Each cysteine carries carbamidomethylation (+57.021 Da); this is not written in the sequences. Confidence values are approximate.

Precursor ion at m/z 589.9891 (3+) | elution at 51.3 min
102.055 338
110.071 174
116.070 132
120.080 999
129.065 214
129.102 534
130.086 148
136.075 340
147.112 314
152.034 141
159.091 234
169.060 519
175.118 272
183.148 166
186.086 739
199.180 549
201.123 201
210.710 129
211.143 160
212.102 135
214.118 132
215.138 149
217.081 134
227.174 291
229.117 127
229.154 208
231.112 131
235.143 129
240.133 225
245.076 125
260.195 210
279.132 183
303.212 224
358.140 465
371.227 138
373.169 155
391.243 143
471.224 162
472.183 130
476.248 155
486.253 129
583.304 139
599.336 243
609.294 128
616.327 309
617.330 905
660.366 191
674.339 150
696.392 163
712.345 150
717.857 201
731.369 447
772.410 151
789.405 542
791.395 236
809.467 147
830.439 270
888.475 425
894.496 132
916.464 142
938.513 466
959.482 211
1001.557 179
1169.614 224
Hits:
1. ILEKDPLEVNPMEIK, probability 0.99
PTMs: none | Calculated mass: 1766.9488 Da | Mass error: -1.9 ppm | Precursor neutral mass: 1766.945 Da | Specificity: one end was not made by the enzyme | Stretches of unproven order: E3-D5, P11-E13
Explained peaks:
* 102.055 = immonium E
* 129.102 = y1-H2O
* 130.086 = y1-NH3
* 147.112 = y1
* 199.180 = a2
* 227.174 = b2
* 260.195 = y2
* 358.140 = int PME
* 371.227 = y3-H2O
* 373.169 = int EKD
* 471.224 = int PMEI
* 472.183 = int NPME
* 486.253 = int LEKD
* 599.336 = b5
* 616.327 = b11-NH3^2
* 617.330 = y5
* 696.392 = b6
* 731.369 = y6
* 809.467 = b7
* 830.439 = y7
* 938.513 = b8
* 959.482 = y8
* 1169.614 = y10

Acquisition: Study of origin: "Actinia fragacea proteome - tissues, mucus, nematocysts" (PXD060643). Biological source: Actinia fragacea. Digestion of the proteins employed trypsin. Run on Q Exactive HF, fragmented with HCD.